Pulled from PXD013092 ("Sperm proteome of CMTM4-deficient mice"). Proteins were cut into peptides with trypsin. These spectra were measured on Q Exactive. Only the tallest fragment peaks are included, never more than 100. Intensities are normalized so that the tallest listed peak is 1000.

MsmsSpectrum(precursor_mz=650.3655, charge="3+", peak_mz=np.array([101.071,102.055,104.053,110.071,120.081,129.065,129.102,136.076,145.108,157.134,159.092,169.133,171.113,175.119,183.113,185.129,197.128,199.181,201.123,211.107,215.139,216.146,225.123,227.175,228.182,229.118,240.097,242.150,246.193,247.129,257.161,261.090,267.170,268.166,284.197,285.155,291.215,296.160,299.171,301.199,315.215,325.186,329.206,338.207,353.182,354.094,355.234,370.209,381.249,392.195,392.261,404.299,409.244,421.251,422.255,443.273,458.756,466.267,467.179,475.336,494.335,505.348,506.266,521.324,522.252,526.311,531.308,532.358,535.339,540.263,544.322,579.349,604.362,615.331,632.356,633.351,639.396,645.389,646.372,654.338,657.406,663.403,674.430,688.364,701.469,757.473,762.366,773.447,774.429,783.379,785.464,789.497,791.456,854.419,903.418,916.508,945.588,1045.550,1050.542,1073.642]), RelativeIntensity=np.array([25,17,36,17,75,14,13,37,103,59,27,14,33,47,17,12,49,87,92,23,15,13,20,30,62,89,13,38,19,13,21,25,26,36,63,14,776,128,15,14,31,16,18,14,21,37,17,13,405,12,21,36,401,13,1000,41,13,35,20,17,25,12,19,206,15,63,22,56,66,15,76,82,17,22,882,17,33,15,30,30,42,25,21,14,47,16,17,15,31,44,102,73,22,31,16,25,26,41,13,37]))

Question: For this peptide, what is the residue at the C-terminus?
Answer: Lysine [K].

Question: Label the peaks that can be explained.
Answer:
101.071: immonium Q
102.055: immonium E
104.053: immonium M
145.108: cleaved tag
216.146: b1
291.215: y1
315.215: b2
370.209: int(LQQ)
422.255: y2
443.273: b3
526.311: b4-H2O
535.339: y3
544.322: b4
639.396: b5-H2O
645.389: y4-H2O
646.372: y4-NH3
657.406: b5
663.403: y4
757.473: a6
774.429: y5-NH3
785.464: b6
791.456: y5
916.508: b7
1045.550: b8

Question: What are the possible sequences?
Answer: [iTRAQ4plex]-AVQTLQMELQQIMK[iTRAQ4plex] [secure]

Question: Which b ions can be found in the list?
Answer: b1, b2, b3, b4, b5, b6, b7 and b8.

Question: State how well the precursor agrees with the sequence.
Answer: The m/z calculates to 650.3649, so the error is +0.9 ppm.

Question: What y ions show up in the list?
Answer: y1, y2, y3, y4 and y5.

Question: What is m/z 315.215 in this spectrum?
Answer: The peak at m/z 315.215 is assigned to b2, which represents the first 2 residues (AV), charge 1+.